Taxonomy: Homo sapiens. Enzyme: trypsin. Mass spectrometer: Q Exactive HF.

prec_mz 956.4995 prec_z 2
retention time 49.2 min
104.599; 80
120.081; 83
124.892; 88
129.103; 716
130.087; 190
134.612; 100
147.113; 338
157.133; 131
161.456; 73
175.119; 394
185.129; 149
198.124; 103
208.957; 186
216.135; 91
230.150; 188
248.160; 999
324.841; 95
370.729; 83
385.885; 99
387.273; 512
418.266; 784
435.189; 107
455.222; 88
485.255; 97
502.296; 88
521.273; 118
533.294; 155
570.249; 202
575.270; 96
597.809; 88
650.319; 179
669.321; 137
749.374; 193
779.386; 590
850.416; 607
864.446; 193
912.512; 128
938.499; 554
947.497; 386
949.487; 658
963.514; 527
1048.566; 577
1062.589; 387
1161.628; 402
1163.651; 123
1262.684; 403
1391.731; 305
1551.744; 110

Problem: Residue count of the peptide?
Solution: 18 residues in total.

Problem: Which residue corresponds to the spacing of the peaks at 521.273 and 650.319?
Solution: The distance between the peaks is 129.046, which fits the residue mass of glutamate (E), 129.043.

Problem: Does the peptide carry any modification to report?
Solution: None to report.

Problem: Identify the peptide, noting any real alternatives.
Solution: KSTGFETLVVTSEDGITK
Assignment confidence: 99%
Alternatives: -

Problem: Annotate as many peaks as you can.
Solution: 120.081 (Imm-F), 129.103 (y(1)-H2O), 130.087 (y(1)-NH3), 147.113 (y(1)), 198.124 (b(2)-H2O), 216.135 (b(2)), 230.150 (y(2)-H2O), 248.160 (y(2)), 418.266 (y(4)), 435.189 (internal TGFE), 521.273 (b(5)), 533.294 (y(5)), 650.319 (b(6)), 749.374 (y(7)), 850.416 (y(8)), 864.446 (b(8)), 947.497 (p-H2O^2), 949.487 (y(9)), 963.514 (b(9)), 1048.566 (y(10)), 1062.589 (b(10)), 1161.628 (y(11)), 1262.684 (y(12)), 1391.731 (y(13)), 1551.744 (b(15))